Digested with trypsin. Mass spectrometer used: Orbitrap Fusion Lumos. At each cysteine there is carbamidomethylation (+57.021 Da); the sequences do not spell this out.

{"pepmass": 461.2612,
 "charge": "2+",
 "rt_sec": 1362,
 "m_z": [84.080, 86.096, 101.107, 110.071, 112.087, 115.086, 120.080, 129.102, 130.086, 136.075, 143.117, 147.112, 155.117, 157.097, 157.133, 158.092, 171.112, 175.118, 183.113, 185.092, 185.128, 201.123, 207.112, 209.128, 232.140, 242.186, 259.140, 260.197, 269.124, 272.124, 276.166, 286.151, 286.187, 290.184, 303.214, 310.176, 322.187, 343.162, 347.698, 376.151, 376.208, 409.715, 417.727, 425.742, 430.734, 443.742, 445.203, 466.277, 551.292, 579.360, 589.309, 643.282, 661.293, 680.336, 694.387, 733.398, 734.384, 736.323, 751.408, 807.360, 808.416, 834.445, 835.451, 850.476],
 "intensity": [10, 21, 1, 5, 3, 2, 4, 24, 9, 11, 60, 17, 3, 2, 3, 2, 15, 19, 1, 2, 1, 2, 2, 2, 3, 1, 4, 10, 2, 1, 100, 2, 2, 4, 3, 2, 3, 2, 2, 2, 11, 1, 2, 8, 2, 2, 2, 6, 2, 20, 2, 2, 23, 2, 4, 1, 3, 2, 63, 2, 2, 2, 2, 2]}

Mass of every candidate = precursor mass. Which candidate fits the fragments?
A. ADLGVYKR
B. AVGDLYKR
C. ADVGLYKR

B
Totals of matched b and y ions: 5 for A, 13 for B and 8 for C.

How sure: 99%
Annotation: 84.080 is Imm-K-NH3, 86.096 is Imm-L/I, 101.107 is Imm-K, 112.087 is Imm-R-NH3, 129.102 is internal VG-CO, 136.075 is Imm-Y, 143.117 is a2, 157.097 is internal VG, 158.092 is y1-NH3, 171.112 is b2, 175.118 is y1, 272.124 is internal VGD, 286.187 is y2-NH3, 290.184 is y4++, 303.214 is y2, 343.162 is b4, 347.698 is y5++, 376.208 is y6++, 425.742 is y7++, 466.277 is y3, 579.360 is y4, 694.387 is y5, 733.398 is y6-H2O, 734.384 is y6-NH3, 751.408 is y6, 850.476 is y7